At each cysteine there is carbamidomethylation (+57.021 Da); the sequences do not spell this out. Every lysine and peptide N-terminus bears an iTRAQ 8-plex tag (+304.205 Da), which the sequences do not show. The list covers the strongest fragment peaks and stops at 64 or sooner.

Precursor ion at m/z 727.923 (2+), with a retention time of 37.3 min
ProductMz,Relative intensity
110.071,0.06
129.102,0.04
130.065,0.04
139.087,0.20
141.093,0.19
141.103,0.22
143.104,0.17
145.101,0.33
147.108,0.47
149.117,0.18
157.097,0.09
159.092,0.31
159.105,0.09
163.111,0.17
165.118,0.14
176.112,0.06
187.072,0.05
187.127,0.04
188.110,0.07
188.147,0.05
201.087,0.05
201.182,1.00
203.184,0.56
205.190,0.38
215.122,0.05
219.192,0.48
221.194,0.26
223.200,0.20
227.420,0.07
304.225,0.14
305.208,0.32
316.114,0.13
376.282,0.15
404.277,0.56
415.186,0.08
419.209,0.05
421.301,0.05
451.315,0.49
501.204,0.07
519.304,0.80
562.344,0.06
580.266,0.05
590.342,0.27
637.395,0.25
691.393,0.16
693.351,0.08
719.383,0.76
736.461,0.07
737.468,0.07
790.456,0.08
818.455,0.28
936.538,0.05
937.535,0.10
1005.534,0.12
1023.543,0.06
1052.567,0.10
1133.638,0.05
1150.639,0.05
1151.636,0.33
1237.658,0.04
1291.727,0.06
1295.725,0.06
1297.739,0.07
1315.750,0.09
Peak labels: {"imm(W)": 159.092, "tag ion": 305.208, "internal-DAE": 316.114, "a1": 376.282, "b1": 404.277, "y1": 451.315, "b2": 519.304, "a3": 562.344, "b3": 590.342, "y2": 637.395, "a4": 691.393, "b4": 719.383, "y3": 736.461, "a5": 790.456, "b5": 818.455, "y5": 936.538}
Assignment: VDAEVWK, probability 99%
Mods: only the fixed ones; Calculated monoisotopic mass: 1453.8390 Da; Explained intensity: 39%; Backbone bonds with an ion: 6 of 6; Observed mass: 1453.831 Da

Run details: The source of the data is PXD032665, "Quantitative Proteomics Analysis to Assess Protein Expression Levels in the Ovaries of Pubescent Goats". The sample material stems from Capra hircus. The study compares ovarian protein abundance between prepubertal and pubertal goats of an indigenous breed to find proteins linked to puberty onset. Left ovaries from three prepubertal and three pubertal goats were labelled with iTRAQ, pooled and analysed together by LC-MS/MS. Experimental condition: strain: Anhui white goat; material: ovary; itraq mix: prepubertal and pubertal ovaries. The proteins had been digested by trypsin. Data acquired on Q Exactive HF.